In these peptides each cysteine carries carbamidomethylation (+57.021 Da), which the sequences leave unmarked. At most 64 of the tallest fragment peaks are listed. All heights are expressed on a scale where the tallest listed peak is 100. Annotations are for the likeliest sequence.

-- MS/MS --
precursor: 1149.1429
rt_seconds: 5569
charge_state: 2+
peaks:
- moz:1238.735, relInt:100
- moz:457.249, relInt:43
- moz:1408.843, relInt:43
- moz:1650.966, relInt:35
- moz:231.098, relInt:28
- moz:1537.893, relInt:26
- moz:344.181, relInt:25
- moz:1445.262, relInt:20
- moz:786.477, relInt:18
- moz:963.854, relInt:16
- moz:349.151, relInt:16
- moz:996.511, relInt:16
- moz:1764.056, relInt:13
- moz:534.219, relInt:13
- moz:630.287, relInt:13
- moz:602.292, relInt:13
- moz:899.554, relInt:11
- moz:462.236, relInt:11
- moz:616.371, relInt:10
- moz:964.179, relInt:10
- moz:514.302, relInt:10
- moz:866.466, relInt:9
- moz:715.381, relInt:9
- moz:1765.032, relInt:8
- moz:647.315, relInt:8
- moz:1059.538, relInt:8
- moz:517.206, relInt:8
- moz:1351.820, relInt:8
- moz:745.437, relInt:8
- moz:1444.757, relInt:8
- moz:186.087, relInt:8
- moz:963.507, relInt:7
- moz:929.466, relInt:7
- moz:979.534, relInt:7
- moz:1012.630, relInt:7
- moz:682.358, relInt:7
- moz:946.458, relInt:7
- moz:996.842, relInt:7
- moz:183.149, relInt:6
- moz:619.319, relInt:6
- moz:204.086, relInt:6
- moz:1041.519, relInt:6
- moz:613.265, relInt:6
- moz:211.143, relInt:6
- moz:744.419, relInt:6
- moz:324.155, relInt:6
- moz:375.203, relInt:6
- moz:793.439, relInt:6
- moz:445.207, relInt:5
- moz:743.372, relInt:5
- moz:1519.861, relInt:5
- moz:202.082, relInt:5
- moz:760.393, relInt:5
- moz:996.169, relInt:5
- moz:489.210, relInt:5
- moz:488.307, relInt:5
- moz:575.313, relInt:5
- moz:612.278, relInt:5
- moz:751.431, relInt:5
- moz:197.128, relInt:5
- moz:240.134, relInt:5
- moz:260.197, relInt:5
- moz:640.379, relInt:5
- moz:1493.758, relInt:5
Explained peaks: 183.149: int. LP-28; 186.087: b2; 202.082: int. SN; 211.143: int. LP; 260.197: y2; 349.151: int. SNF; 375.203: int. NFI; 462.236: int. SNFI; 488.307: y4; 517.206: b5-17; 616.371: y5; 619.319: a6; 630.287: b6-17; 647.315: b6; 743.372: b7-17; 760.393: b7; 786.477: y7; 899.554: y8; 946.458: b9; 1012.630: y9; 1059.538: b10; 1238.735: y11; 1351.820: y12; 1408.843: y13; 1519.861: y14-18; 1537.893: y14; 1650.966: y15; 1764.056: y16
ID: GQSNFILEGLPEILGLQDILK (near certain)
Modifications: none | Elemental formula: C105H173N25O32 | Theoretical neutral mass: 2296.2678 Da | Matched intensity: 53% | Bonds covered: 13 of 20 | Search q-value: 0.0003 | Protein: Uncharacterized protein (PSYICH_LOCUS2839, A0A9P0CM61) | Taxon: Psylliodes chrysocephalus | Precursor neutral mass: 2296.271 Da | Order taken from the database: G1-Q2, S3-F5, P11-E12, G15-L16, D18-I19, L20-K21

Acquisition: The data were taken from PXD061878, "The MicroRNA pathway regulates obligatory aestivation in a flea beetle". Sample source (organism): Psylliodes chrysocephalus. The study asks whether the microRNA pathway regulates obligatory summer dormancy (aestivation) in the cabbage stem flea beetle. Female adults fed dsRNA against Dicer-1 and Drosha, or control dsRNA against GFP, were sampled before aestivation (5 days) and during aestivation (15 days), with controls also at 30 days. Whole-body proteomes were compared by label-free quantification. Conditions of this sample: material: whole body, adult females (pool of 4). Protease for the digest: trypsin. The spectra come from Q Exactive, and fragmentation was by HCD.